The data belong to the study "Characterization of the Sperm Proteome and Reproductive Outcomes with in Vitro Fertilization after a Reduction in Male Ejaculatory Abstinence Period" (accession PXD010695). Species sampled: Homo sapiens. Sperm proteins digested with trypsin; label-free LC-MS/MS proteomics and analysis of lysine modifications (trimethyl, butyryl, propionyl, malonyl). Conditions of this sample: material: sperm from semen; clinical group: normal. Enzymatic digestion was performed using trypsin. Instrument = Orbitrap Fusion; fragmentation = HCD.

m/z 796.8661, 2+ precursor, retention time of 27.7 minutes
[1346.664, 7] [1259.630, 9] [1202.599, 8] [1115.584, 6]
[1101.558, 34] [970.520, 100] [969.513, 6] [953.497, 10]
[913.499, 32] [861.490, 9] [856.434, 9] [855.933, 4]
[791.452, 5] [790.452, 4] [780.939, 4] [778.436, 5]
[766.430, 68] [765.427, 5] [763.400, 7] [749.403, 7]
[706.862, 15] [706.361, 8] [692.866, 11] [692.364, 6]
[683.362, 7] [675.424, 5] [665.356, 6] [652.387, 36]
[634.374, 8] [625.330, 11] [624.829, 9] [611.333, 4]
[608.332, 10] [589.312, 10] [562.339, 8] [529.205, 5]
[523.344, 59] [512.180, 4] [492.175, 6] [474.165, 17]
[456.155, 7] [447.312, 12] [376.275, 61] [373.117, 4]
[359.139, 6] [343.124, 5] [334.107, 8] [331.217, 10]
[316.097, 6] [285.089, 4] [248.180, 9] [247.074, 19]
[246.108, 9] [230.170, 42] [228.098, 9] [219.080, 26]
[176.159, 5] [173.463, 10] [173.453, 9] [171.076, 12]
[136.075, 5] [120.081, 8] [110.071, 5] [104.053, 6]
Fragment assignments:
  376.275 y1
  523.344 y2
  652.387 y3
  766.430 y4
  913.499 y5
  970.520 y6
  1101.558 y7
  1202.599 y8
  1259.630 y9
  1346.664 y10
  247.074 b2
  334.107 b3
  492.175 b5
  634.374 y3-H2O
  749.403 y4-NH3
  953.497 y6-NH3
  316.097 b3-H2O
  373.117 b4-H2O
  474.165 b5-H2O
  219.080 a2
  228.098 int(SGT-H2O)
  246.108 int(SGT)
  104.053 imm M
  120.081 imm F
  230.170 tag ion
Best hit: DMSGTMGFNEFK(tmt) (confidence 0.99)
Modifications: a TMT 6/10/11-plex tag on K12
Monoisotopic mass: 1591.7214 Da
Error: -2.3 ppm
Share of listed intensity explained: 68%
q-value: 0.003